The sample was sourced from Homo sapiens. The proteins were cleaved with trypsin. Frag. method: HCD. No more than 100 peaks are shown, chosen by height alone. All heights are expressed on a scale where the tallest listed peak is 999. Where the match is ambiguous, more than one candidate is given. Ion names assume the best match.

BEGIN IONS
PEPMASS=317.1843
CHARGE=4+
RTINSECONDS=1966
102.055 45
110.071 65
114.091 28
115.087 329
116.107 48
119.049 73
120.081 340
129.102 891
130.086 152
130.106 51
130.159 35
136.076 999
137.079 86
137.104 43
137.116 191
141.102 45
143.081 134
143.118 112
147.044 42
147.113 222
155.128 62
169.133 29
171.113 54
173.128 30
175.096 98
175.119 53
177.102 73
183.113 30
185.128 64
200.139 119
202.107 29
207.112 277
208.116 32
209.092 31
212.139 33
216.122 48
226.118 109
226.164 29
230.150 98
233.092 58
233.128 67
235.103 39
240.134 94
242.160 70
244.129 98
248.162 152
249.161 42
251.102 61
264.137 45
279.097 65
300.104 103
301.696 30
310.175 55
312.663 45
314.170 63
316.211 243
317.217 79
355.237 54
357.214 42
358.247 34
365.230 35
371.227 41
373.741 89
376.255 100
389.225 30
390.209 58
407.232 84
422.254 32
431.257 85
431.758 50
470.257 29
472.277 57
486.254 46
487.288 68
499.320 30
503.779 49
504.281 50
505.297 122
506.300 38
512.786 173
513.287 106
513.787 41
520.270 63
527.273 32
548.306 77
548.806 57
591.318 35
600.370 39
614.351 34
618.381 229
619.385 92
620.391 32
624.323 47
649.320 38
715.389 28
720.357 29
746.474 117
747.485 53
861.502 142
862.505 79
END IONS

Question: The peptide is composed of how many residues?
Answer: It contains 11 residues.

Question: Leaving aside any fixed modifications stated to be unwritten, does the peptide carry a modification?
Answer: Negative.

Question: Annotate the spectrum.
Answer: y1 +K 147.113, y2 +T 248.162, y3 +K 376.255, y4 +E 505.297, y5 +L 618.381, y6 +K 746.474, y6 2+ 373.741, y7 +D 861.502, y7 2+ 431.257, y8 2+ +Y 512.786, y9 2+ +A 548.306, b2 +VA 171.113, y1-H2O 129.102, y1-NH3 130.086, y2-H2O 230.150, y3-H2O 358.247, y4-H2O 487.288, y5-H2O 600.370, y6-NH3 2+ 365.230, y7-H2O 2+ 422.254, y8-H2O 2+ 503.779, a2 143.118, int. DKL 357.214, int. KLE 371.227, int. LEKT 472.277, int. DKLE 486.254, int. KLEK 499.320, immonium E 102.055, immonium Y 136.076, y1-H2O M+1 130.106, immonium Y M+1 137.079, y7 2+ M+1 431.758, y8-H2O 2+ M+1 504.281, y4 M+1 506.300, y8 2+ M+1 513.287, y8 2+ M+2 513.787, y9 2+ M+1 548.806, y5 M+1 619.385, y5 M+2 620.391, y7 M+1 862.505

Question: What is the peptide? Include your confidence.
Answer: VAAYDKLEKTK - almost certain

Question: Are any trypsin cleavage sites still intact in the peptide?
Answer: Missed after K6 and K9; count 2.

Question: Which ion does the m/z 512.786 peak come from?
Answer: The annotation at m/z 512.786 is y8 2+, which stands for the last 8 residues (YDKLEKTK), charge 2+.

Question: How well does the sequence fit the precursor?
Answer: We calculate m/z 317.1830, so the error is +4.2 ppm.